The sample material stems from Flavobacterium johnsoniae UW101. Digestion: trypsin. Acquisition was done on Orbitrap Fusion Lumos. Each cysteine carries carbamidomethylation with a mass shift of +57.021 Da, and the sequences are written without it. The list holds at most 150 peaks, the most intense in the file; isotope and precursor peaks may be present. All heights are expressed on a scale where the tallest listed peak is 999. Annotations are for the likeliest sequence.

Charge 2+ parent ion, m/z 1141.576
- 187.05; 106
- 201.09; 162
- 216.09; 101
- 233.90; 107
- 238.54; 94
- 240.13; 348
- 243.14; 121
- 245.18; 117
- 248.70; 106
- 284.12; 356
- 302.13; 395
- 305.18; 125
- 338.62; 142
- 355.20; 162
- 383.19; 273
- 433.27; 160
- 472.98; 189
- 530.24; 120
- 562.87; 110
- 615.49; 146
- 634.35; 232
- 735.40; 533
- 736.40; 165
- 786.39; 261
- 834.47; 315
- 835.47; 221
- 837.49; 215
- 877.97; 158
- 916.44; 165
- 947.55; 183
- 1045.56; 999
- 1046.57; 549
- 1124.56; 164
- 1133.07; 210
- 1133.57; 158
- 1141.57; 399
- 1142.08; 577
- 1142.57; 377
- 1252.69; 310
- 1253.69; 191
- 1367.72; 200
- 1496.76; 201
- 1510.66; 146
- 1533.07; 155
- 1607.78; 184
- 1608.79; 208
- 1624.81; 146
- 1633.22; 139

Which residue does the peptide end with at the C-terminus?
Lysine, K.

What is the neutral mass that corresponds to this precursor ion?
2281.137 Da, which is the difference m/z − 1.00728 multiplied by 2.

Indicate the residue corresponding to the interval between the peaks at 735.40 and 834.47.
They sit 99.07 apart, and that matches valine (V) (residue mass 99.07).

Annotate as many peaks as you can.
  1142.08 parent^2 isotope
  735.40 y7
  1141.57 parent^2
  302.13 b3
  1142.57 parent^2 2nd isotope
  284.12 b3-H2O
  834.47 y8
  1252.69 y12
  383.19 b4-H2O
  786.39 b7
  634.35 y6
  835.47 y8 isotope
  1133.07 parent-NH3^2
  1608.79 y15-NH3 isotope
  1496.76 y14
  1367.72 y13
  1253.69 y12 isotope
  1607.78 y15-NH3
  947.55 y9
  916.44 b17-H2O^2
  736.40 y7 isotope
  201.09 b2
  433.27 y4
  1133.57 parent-NH3^2 isotope
  1624.81 y15
  305.18 y3
  243.14 int NK
  530.24 b5

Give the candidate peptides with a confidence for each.
AETVEKQEDGTFIVTSNKGTK
Estimated confidence: high

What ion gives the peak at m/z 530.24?
Peak m/z 530.24 -> b5: the first 5 residues (AETVE), charge 1+.

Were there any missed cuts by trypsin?
The count is 2, after K6 and K18.

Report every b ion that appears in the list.
b2, b3, b5 and b7.